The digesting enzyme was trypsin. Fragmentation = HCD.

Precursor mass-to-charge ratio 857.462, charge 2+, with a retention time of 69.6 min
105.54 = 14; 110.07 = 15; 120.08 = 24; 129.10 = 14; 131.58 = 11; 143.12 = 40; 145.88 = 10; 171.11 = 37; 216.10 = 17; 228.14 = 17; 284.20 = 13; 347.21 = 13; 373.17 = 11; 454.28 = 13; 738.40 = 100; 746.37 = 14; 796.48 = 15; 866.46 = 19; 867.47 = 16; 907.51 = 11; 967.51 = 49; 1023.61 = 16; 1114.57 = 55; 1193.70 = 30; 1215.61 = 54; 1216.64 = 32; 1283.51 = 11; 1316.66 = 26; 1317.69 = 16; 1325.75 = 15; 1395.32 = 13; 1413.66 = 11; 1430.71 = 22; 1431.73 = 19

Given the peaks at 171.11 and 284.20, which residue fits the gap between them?
Peak-to-peak difference 113.09; matches leucine or isoleucine (L/I), residue mass 113.08.

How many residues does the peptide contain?
Residues: 15.

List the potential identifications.
1. AVLNTTFTQPFFTAR 90%

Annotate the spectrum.
120.08	F immonium
143.12	a2
171.11	b2
216.10	NT internal
228.14	LN internal
284.20	b3
347.21	y3
738.40	y6
866.46	y7
967.51	y8
1114.57	y9
1215.61	y10
1316.66	y11
1430.71	y12